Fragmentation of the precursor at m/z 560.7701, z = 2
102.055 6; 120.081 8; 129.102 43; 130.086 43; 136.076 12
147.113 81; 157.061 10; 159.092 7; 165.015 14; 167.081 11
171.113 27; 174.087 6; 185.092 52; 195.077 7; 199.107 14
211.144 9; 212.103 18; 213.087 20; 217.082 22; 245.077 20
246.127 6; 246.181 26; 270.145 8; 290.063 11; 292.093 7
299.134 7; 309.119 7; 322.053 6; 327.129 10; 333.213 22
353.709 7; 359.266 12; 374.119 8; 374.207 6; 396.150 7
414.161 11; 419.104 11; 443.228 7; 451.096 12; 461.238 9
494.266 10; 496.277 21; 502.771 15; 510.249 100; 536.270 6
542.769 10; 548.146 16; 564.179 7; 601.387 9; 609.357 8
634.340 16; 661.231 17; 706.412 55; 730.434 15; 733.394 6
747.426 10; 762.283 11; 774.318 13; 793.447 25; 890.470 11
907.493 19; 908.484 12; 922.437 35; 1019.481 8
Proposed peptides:
#1 DEELSSALEK (90%)
Calculated mass: 1119.5295 Da
Precursor error: -3.5 ppm
Share of listed intensity explained: 23%
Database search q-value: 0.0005
Species: Homo sapiens
Neutral mass: 1119.526 Da
Peak assignments: imm. E = 102.055, y1-H2O = 129.102, y1-NH3 = 130.086, y1 = 147.113, a2 = 217.082, b2 = 245.077, b3 = 374.119, y6 = 634.340, y7 = 747.426
Likely also present: DPNSPLYSVK (2+, m/z 560.29): b2 = 213.087, y2 = 246.181, b3 = 327.129, y3 = 333.213, b4 = 414.161, y4 = 496.277, y5 = 609.357, y6 = 706.412, y7 = 793.447, y8 = 907.493

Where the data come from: This one is from Homo sapiens. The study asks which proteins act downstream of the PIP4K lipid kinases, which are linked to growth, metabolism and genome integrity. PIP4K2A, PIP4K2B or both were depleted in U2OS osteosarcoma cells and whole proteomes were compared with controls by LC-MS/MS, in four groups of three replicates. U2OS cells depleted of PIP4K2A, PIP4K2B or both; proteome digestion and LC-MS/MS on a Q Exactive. Cleaved with trypsin. Analysis was carried out on Q Exactive.